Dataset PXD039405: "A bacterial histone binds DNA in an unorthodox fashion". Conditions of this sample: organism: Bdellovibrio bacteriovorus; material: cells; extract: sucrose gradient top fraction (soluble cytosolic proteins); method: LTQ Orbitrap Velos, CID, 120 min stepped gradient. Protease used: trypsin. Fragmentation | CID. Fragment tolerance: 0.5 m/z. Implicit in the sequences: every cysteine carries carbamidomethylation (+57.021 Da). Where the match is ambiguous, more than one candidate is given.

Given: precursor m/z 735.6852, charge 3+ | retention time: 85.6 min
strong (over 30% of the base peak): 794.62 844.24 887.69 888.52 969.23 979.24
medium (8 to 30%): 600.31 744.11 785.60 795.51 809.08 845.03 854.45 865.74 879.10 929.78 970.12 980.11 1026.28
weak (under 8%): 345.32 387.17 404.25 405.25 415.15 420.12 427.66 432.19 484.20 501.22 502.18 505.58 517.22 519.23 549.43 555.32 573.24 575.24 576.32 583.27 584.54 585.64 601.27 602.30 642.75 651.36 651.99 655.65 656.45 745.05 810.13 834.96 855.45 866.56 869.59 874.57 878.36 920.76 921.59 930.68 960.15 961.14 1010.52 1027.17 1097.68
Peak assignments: 345.32 y3, 415.15 b4-NH3, 432.19 b4, 501.22 b5-H2O, 502.18 b5-NH3, 517.22 y5, 519.23 b5, 549.43 y11^2+, 600.31 b6-H2O, 744.11 y15^2+, 785.60 y16-H2O^2+, 794.62 y16^2+, 844.24 y17^2+, 854.45 y8, 855.45 y8 isotope, 887.69 y18^2+, 969.23 y19^2+, 1010.52 y10, 1026.28 y20^2+, 1097.68 y11
Top hit: GPNYSVTSACASGVHSIGDAVR
Reliability: almost certain, 99%
Close rivals: none found
Elemental formula: C91H145N29O33S
Error: +2.6 ppm
Bonds covered: 11 of 21
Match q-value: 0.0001
Measured neutral mass: 2204.034 Da
Stretches of unproven order: G1-P2, S8-A11, G13-V14, H15-I17, G18-D19, A20-R22